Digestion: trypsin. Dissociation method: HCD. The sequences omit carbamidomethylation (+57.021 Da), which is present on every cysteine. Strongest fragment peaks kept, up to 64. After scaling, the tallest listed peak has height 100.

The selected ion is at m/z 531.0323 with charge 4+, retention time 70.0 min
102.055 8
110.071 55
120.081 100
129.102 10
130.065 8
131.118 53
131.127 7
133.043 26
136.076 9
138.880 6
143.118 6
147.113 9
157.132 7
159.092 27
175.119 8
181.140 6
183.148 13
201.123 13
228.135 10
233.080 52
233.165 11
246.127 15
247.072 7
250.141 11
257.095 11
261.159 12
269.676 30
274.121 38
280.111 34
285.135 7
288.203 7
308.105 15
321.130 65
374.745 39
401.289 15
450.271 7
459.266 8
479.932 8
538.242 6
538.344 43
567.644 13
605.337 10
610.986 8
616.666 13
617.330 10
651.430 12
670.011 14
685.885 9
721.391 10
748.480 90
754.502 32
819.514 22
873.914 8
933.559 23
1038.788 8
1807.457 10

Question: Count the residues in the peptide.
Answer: Number of residues: 18.

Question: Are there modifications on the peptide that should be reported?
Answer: Yes, it is modified: oxidation on M5.

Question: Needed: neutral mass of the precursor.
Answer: 2120.100 Da = 4 × (m/z − 1.00728).

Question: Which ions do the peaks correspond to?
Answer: 110.071 is imm(H); 120.081 is imm(F); 133.043 is imm(C(cam)); 175.119 is y1+; 228.135 is int LN; 246.127 is a2+; 261.159 is y4-NH3++; 269.676 is y4++; 274.121 is b2+; 280.111 is int CF-CO; 288.203 is y2+; 308.105 is int CF; 374.745 is y6++; 401.289 is y3+; 538.242 is b9++; 538.344 is y4+; 567.644 is y15+++; 616.666 is y16+++; 651.430 is y5+; 670.011 is y17+++; 748.480 is y6+; 819.514 is y7+; 933.559 is y8+

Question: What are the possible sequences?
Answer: {"ICFLM[Oxidation]AHDALNAPLHILR": "firm"}

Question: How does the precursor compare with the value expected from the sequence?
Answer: Calculation gives m/z 531.0329, hence an error of -1.0 ppm.